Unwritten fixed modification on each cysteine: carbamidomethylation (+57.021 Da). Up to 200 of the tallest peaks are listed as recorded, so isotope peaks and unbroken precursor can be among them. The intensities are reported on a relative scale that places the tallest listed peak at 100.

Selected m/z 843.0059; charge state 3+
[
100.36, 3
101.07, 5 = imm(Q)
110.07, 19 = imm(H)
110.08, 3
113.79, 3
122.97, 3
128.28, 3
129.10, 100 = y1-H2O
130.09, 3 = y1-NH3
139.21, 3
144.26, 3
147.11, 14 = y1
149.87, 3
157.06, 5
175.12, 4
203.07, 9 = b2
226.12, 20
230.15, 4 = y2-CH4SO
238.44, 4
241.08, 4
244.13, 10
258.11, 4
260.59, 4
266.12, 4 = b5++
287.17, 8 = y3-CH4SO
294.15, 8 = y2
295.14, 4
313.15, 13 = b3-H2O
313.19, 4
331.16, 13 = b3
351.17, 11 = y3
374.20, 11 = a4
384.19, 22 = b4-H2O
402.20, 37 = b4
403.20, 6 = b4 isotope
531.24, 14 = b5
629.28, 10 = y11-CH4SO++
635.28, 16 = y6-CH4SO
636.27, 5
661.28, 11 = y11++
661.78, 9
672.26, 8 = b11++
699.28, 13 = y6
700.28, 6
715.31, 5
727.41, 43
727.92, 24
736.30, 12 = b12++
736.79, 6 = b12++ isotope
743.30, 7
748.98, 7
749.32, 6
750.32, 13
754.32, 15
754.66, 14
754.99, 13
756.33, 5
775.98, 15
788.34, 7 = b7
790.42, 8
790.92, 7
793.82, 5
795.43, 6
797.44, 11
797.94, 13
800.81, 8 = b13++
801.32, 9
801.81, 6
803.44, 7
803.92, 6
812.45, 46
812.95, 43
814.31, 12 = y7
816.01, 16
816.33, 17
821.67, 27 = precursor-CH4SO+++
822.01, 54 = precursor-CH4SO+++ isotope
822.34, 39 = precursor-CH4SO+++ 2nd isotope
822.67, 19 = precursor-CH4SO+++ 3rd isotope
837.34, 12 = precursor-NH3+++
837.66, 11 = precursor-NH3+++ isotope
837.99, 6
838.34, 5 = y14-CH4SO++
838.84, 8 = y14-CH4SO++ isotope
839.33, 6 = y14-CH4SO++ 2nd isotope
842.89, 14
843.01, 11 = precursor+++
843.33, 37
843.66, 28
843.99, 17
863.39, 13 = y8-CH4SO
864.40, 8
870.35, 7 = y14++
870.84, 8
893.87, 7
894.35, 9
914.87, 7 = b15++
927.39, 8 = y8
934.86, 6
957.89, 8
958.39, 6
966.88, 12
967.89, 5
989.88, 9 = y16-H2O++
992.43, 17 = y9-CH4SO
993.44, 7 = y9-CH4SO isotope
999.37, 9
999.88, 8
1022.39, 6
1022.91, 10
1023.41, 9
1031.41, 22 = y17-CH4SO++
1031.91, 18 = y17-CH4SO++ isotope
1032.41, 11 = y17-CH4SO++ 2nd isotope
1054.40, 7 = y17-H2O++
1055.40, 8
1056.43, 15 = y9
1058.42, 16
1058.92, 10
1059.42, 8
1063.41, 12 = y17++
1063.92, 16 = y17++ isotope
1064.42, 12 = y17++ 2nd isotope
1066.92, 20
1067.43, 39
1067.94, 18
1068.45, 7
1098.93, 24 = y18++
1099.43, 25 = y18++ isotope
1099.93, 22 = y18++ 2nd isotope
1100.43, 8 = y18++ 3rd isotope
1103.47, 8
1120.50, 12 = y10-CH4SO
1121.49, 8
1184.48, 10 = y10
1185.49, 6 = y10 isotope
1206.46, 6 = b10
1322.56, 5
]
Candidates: {"SDKAEEQCQ[Deamidated]EHQELDCTSGM[Oxidation]K": "probable, 95%"}
Monoisotopic mass: 2525.9945 Da | Mass error: +0.5 ppm | Intensity explained: 52% | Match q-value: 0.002 | Protein match: A-kinase anchor protein 4 (AKAP4, Q5JQC9) | Protein positions: 670-690 | Organism: Homo sapiens | Residues whose order the peaks leave open: S1-D2, E6-Q7, C8-E10, C16-S18

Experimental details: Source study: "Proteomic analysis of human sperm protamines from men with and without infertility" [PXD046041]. The material is from Homo sapiens. The study assesses protamine isoforms and post-translational modifications in human sperm to find how they differ in infertile men with reduced sperm motility or low sperm count. Sperm from fertile normozoospermic men, infertile asthenozoospermic men and infertile oligoasthenoteratozoospermic men were analysed by top-down and bottom-up LC-MS. These bottom-up runs digest gel-isolated protamine bands with trypsin, chymotrypsin or elastase. Conditions of this sample: material: sperm; extract: acid-extracted protamines, gel bands of protamine 1 and 2. The protease used was trypsin. Instrument of acquisition: Orbitrap Fusion Lumos.